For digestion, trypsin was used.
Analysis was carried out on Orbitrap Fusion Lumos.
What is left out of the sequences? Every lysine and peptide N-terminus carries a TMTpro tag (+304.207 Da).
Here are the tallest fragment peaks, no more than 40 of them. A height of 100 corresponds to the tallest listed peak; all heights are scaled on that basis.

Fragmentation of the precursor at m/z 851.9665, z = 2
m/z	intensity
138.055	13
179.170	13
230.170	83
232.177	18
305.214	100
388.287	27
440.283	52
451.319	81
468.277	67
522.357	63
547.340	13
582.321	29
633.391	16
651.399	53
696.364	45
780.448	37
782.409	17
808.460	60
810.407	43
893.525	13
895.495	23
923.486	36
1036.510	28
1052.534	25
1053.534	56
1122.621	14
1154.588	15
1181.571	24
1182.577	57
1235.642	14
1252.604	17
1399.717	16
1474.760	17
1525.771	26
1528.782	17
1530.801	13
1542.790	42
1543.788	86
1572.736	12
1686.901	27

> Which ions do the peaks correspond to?
whole tag: 305.21
a1: 440.28
y1: 451.32
b1: 468.28
y2: 522.36
b2: 582.32
y3-H2O: 633.39
y3: 651.40
b3: 696.36
y4: 780.45
a4: 782.41
b4: 810.41
y5: 893.53
a5: 895.50
b5: 923.49
b6: 1052.53
b7: 1181.57
b8: 1252.60

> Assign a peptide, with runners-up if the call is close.
YNNNLEEAK
Certainty: 99%